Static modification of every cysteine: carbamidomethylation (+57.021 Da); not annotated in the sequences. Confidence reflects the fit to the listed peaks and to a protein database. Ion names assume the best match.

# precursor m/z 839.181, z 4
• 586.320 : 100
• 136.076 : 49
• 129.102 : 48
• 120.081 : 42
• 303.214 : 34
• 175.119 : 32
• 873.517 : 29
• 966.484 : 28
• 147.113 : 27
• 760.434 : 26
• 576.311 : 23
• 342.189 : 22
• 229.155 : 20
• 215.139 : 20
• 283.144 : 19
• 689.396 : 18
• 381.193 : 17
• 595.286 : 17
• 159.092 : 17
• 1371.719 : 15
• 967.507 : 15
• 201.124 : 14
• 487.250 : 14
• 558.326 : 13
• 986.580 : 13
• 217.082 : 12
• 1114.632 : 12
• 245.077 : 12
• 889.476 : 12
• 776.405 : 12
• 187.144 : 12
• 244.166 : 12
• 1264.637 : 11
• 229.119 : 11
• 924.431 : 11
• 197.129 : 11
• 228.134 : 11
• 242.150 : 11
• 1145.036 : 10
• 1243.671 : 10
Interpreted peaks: 175.119 -> y1, 303.214 -> y2, 576.311 -> y5, 689.396 -> y6, 760.434 -> y7, 873.517 -> y8, 487.250 -> b5, 586.320 -> b6, 342.189 -> b7(2+), 558.326 -> a6, 187.144 -> int TI-CO, 197.129 -> int VP, 201.124 -> int LS, 215.139 -> int TI, 217.082 -> int SE, 242.150 -> int IQ, 245.077 -> int DE, 381.193 -> int PPW, 595.286 -> int PPWVD, 159.092 -> immonium W
Plausible peptides: {"KSEAAVPPWVDTNDEETIQQQILALSADKR with an M+1 precursor": "50%", "KSEAAVPPWVDTNDEETIQQQ[Deamidated]ILALSADKR": "20%", "KSEAAVPPWVDTN[Deamidated]DEETIQQQILALSADKR": "5%", "KSEAAVPPWVDTNDEETIQ[Deamidated]QQILALSADKR": "5%"}
Protein: Synapse-associated protein 1 (SYAP1, Q96A49)
Organism: Homo sapiens
Measured neutral mass: 3352.695 Da (M+1 peak)

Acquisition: The sample is from Homo sapiens. Proteins were digested with trypsin. Fragmentation used: HCD.